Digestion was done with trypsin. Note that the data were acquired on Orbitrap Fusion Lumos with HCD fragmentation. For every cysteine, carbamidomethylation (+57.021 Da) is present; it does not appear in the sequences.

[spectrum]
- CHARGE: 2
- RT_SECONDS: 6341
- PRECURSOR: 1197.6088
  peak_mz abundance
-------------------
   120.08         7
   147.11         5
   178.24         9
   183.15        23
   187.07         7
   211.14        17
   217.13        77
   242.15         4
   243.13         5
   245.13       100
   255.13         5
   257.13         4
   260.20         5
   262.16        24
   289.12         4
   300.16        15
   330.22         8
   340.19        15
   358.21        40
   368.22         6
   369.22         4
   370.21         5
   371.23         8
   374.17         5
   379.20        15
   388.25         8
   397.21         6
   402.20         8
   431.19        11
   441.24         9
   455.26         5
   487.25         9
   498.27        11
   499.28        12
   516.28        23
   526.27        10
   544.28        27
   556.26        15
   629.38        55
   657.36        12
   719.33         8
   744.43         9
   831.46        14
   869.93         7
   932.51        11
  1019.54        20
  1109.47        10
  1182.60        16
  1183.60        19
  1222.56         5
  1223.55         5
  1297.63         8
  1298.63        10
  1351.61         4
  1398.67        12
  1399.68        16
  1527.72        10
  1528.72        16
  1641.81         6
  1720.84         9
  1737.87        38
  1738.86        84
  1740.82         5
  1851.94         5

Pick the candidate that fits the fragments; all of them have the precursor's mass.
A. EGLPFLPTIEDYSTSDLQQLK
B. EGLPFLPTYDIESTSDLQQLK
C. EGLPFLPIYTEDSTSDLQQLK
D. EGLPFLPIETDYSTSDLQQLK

D: EGLPFLPIETDYSTSDLQQLK. Per candidate, the matched b and y ions number 15 for A, 13 for B, 14 for C and 17 for D.

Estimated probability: 99%
Fragment ions: y1 (147.11) | y2 (260.20) | y3 (388.25) | y6 (744.43) | y7 (831.46) | y8 (932.51) | y9 (1019.54) | y10 (1182.60) | y11 (1297.63) | y12 (1398.67) | y13 (1527.72) | y15 (1737.87) | b2 (187.07) | b3 (300.16) | b4 (397.21) | b5 (544.28) | b6 (657.36) | y3-NH3 (371.23) | y4-NH3 (499.28) | y15-NH3 (1720.84) | b4-H2O (379.20) | b5-H2O (526.27) | a4 (369.22) | a5 (516.28) | internal-PIE (340.19) | internal-LPF (358.21) | internal-LQQ (370.21) | internal-PFLP (455.26) | internal-PIETDY (719.33) | immonium F (120.08) | y10 isotope (1183.60) | y11 isotope (1298.63) | y12 isotope (1399.68) | y13 isotope (1528.72)